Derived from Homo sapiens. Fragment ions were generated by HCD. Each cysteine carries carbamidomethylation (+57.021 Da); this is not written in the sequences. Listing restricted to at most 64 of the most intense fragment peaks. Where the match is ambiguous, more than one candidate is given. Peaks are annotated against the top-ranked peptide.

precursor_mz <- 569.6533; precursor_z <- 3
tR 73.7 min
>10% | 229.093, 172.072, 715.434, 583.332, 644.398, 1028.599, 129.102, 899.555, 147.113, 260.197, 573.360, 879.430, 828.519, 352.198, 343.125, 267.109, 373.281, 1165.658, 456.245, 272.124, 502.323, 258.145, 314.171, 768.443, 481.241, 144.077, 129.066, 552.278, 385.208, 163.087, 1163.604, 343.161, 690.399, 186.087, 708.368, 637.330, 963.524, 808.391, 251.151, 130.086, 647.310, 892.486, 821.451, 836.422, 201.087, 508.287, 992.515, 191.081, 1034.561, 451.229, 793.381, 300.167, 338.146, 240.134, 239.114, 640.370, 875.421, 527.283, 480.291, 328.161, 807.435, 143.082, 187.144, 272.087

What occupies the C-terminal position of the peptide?
K = lysine.

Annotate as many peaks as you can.
229.093 (b3), 172.072 (b2), 715.434 (y7), 583.332 (y11 2+), 644.398 (y6), 1028.599 (y10), 129.102 (y1-H2O), 899.555 (y9), 147.113 (y1), 260.197 (y2), 573.360 (y5), 879.430 (b9), 828.519 (y8), 352.198 (internal-TLH), 267.109 (internal-HE), 373.281 (y3), 1165.658 (y11), 272.124 (internal-AAE), 502.323 (y4), 258.145 (internal-GVT), 314.171 (internal-EAL), 768.443 (y15 2+), 481.241 (internal-TLHE), 144.077 (a2), 129.066 (internal-AG), 385.208 (internal-EALA), 343.161 (internal-AAAE), 690.399 (y13 2+), 808.391 (b8), 251.151 (internal-LH), 130.086 (y1-NH3), 201.087 (internal-EA), 992.515 (b10), 451.229 (internal-LHEA), 300.167 (a4), 338.146 (internal-HEA), 240.134 (internal-GVT-H2O), 239.114 (internal-HE-CO), 328.161 (b4), 143.082 (internal-AA), 187.144 (y3 2+)

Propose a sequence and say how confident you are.
[Carbamyl]-GAGVTLHEALAAAELLK (confidence 0.99)

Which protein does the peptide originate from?
Transketolase (TKT, P29401), residues 507 to 523.

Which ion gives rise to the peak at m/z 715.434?
m/z 715.434, ion y7, the last 7 residues (AAAELLK), charge 1+.